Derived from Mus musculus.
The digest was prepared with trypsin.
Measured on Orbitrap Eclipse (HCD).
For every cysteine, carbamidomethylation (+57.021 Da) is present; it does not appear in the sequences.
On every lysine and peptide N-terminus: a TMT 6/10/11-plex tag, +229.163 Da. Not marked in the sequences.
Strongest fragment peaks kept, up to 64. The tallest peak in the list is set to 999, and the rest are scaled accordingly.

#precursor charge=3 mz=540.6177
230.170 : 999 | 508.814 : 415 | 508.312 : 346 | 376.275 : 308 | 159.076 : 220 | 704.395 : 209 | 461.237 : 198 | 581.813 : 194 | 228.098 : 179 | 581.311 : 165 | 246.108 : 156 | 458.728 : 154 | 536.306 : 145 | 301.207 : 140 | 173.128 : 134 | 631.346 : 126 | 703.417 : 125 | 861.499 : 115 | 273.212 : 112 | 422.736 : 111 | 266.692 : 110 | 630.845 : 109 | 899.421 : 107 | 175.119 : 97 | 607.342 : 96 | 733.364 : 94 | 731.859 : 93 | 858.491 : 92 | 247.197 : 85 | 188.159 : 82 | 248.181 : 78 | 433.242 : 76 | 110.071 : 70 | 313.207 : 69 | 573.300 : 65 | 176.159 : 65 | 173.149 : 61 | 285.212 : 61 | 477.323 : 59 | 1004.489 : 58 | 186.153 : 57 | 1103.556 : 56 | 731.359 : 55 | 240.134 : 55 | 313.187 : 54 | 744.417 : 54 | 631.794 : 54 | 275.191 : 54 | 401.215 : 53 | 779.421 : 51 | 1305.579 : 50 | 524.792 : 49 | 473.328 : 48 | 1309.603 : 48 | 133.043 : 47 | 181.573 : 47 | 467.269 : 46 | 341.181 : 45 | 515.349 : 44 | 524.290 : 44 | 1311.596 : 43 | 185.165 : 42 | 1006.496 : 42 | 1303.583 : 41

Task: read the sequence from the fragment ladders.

The precursor sits at m/z 540.6177 with charge 3+, so the neutral mass is 1618.831 Da.

y ions: C-terminus first, starting mass water plus a proton (19.018):
y1 376.275: +357.257 = K(+229.16)
y2 536.306: +160.031 = C(+57.02)
y3 607.342: +71.036 = A
y4 704.395: +97.053 = P
Delta (MH+ - last y): 915.44 = an open gap

b series | from N-terminus | start H+ (1.007):
b1 301.207: +300.200 = A with the terminal +229.16
b2 461.237: +160.030 = C(+57.02)

Between the cleavages of b 461.237 and y 704.395, by the precursor mass: 455.21 = an open gap

The steps fix AC[455.21 Da]PACK, where a mass stands for residues that they leave open.

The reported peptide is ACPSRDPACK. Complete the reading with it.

455.21: PSRD, 455.213 by calculation
Its calculated mass is 1618.833 Da, and the precursor gives 1618.831.

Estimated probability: 99%
Marked peaks: 230.170 [intact tag] | 376.275 [y1] | 704.395 [y4] | 461.237 [b2] | 458.728 [b6(2+)] | 536.306 [y2] | 301.207 [b1] | 273.212 [a1] | 899.421 [b6-17] | 607.342 [y3] | 433.242 [a2] | 401.215 [b5(2+)] | 133.043 [C(cam) immonium]